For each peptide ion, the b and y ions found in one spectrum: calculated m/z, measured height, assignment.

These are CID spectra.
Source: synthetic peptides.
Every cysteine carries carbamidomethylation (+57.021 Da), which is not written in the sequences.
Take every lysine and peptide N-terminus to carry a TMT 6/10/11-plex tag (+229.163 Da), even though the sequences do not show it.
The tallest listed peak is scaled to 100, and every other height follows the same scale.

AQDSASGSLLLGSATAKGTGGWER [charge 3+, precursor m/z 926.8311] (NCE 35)
m=301.207 h=4.8 b1
m=429.266 h=4.8 b2
m=544.293 h=40.5 b3
m=560.309 h=4.8 y8(2+)
m=595.828 h=4.8 y9(2+)
m=604.284 h=4.8 y5
m=631.325 h=4.8 b4
m=646.351 h=4.8 y10(2+)
m=681.870 h=4.8 y11(2+)
m=702.362 h=9.5 b5
m=705.331 h=2.4 y6
m=725.386 h=9.5 y12(2+)
m=753.897 h=14.3 y13(2+)
m=762.353 h=16.7 y7
m=789.394 h=7.1 b6
m=810.439 h=11.9 y14(2+)
m=846.415 h=7.1 b7
m=866.981 h=7.1 y15(2+)
m=933.448 h=7.1 b8
m=967.039 h=2.4 y17(2+)
m=995.550 h=11.9 y18(2+)
m=1009.070 h=21.4 b17(2+)
m=1037.581 h=4.8 b18(2+)
m=1039.066 h=7.1 y19(2+)
m=1046.532 h=14.3 b9
m=1074.584 h=7.1 y20(2+)
m=1088.105 h=4.8 b19(2+)
m=1116.615 h=7.1 b20(2+)
m=1118.100 h=100.0 y21(2+)
m=1119.611 h=16.7 y8
m=1145.126 h=7.1 b21(2+)
m=1159.616 h=11.9 b10
m=1175.614 h=11.9 y22(2+)
m=1190.648 h=9.5 y9
m=1238.166 h=4.8 b22(2+)
m=1239.643 h=16.7 y23(2+)
m=1272.700 h=9.5 b11
m=1291.696 h=14.3 y10
m=1302.687 h=47.6 b23(2+)
m=1329.721 h=2.4 b12
m=1362.733 h=7.1 y11
m=1449.765 h=4.8 y12
m=1506.786 h=14.3 y13
m=1619.870 h=7.1 y14
m=1732.954 h=2.4 y15

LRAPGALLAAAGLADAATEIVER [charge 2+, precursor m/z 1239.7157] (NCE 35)
m=499.355 h=5.0 b2
m=516.314 h=7.0 y4
m=570.393 h=4.0 b3
m=617.895 h=3.0 b11(2+)
m=645.357 h=7.0 y5
m=646.406 h=7.0 b12(2+)
m=658.346 h=2.0 y13(2+)
m=693.865 h=1.0 y14(2+)
m=702.948 h=5.0 b13(2+)
m=724.467 h=2.0 b5
m=729.383 h=2.0 y15(2+)
m=738.467 h=2.0 b14(2+)
m=746.404 h=3.0 y6
m=785.925 h=1.0 y16(2+)
m=795.504 h=10.0 b6
m=795.980 h=5.0 b15(2+)
m=817.441 h=4.0 y7
m=831.499 h=8.0 b16(2+)
m=842.467 h=4.0 y17(2+)
m=867.017 h=5.0 b17(2+)
m=888.479 h=91.0 y8
m=906.497 h=2.0 y19(2+)
m=908.588 h=5.0 b7
m=917.541 h=4.0 b18(2+)
m=982.062 h=15.0 b19(2+)
m=990.542 h=3.0 y21(2+)
m=1003.505 h=8.0 y9
m=1021.672 h=6.0 b8
m=1038.604 h=7.0 b20(2+)
m=1068.592 h=5.0 y22(2+)
m=1074.543 h=5.0 y10
m=1088.139 h=9.0 b21(2+)
m=1092.709 h=7.0 b9
m=1152.660 h=11.0 b22(2+)
m=1163.746 h=14.0 b10
m=1187.627 h=6.0 y11
m=1244.648 h=1.0 y12
m=1291.805 h=4.0 b12
m=1315.685 h=7.0 y13
m=1386.722 h=6.0 y14
m=1404.889 h=7.0 b13
m=1457.759 h=5.0 y15
m=1475.926 h=8.0 b14
m=1570.844 h=4.0 y16
m=1590.953 h=100.0 b15
m=1661.990 h=3.0 b16
m=1683.928 h=3.0 y17
m=1733.027 h=5.0 b17
m=1754.965 h=2.0 y18
m=1811.986 h=2.0 y19
m=1834.075 h=4.0 b18
m=1909.039 h=12.0 y20
m=1963.117 h=6.0 b19
m=1980.076 h=8.0 y21

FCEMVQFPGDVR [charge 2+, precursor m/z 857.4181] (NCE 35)
m=274.187 h=48.0 y2
m=377.239 h=8.0 b1
m=446.236 h=1.0 y4
m=537.269 h=6.0 b2
m=543.289 h=12.0 y5
m=666.312 h=24.0 b3
m=690.357 h=11.0 y6
m=797.352 h=22.0 b4
m=818.416 h=8.0 y7
m=896.421 h=27.0 b5
m=917.484 h=8.0 y8
m=1024.479 h=45.0 b6
m=1048.524 h=16.0 y9
m=1171.548 h=49.0 b7
m=1177.567 h=6.0 y10
m=1325.622 h=1.0 b9
m=1337.598 h=17.0 y11
m=1440.649 h=100.0 b10
m=1539.717 h=6.0 b11

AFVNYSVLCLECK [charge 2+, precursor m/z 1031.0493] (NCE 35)
m=301.207 h=21.3 b1
m=376.276 h=36.3 y1
m=448.276 h=77.5 b2
m=526.278 h=1.2 y6(2+)
m=536.306 h=76.3 y2
m=547.344 h=66.3 b3
m=575.812 h=1.2 y7(2+)
m=619.328 h=1.2 y8(2+)
m=661.387 h=91.3 b4
m=665.349 h=43.8 y3
m=700.859 h=11.2 y9(2+)
m=757.881 h=1.2 y10(2+)
m=778.433 h=48.8 y4
m=807.415 h=3.8 y11(2+)
m=824.450 h=73.7 b5
m=880.949 h=1.2 y12(2+)
m=911.482 h=63.8 b6
m=938.464 h=100.0 y5
m=1010.551 h=73.7 b7
m=1051.548 h=81.2 y6
m=1123.635 h=56.2 b8
m=1150.616 h=31.2 y7
m=1237.648 h=68.8 y8
m=1283.666 h=15.0 b9
m=1396.750 h=10.0 b10
m=1400.712 h=27.5 y9
m=1514.754 h=27.5 y10
m=1525.792 h=16.2 b11
m=1613.823 h=11.2 y11
m=1685.823 h=2.5 b12
m=1760.891 h=5.0 y12